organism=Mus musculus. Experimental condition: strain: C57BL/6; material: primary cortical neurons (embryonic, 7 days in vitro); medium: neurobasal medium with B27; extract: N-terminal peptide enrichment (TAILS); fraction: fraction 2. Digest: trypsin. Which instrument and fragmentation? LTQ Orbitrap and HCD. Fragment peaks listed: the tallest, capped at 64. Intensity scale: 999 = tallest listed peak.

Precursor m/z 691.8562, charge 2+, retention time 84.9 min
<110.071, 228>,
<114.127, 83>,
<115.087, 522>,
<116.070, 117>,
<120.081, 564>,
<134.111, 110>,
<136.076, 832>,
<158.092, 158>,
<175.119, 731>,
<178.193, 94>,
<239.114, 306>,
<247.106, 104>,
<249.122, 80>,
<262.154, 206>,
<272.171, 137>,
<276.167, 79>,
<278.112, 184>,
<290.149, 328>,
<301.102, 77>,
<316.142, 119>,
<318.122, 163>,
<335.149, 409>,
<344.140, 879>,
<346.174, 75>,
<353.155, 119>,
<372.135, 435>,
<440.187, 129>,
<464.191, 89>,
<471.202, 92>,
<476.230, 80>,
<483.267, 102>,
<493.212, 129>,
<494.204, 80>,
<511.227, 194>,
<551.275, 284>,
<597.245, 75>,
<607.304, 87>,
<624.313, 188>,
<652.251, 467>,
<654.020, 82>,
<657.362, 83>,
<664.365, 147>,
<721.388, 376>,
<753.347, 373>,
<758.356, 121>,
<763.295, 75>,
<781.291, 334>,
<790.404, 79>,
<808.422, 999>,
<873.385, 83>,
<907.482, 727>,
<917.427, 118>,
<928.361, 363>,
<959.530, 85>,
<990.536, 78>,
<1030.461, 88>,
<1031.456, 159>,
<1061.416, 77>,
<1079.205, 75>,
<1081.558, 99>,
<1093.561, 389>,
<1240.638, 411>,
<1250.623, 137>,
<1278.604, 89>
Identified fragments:
y1 +R	175.119
y2 +T	276.167
y5 +SST	551.275
y6 +L	664.365
y7 +G	721.388
y8 +S	808.422
y9 +V	907.482
y10 +W	1093.561
y11 +F	1240.638
b2 +[Dimethyl]-NF	290.149
b3 +W	476.230
y1-17	158.092
y8-18	790.404
a1	115.087
a2	262.154
imm F	120.081
Peptide candidates:
1. [Dimethyl]-NFWVSGLSSTTR (90%)
Share of listed intensity explained: 41%; Protein match: Scaffold attachment factor B1 (Safb, D3YXK2); Position in protein: 429-440; Organism: Mus musculus; Observed mass: 1381.698 Da; Stretches of unproven order: S8-T10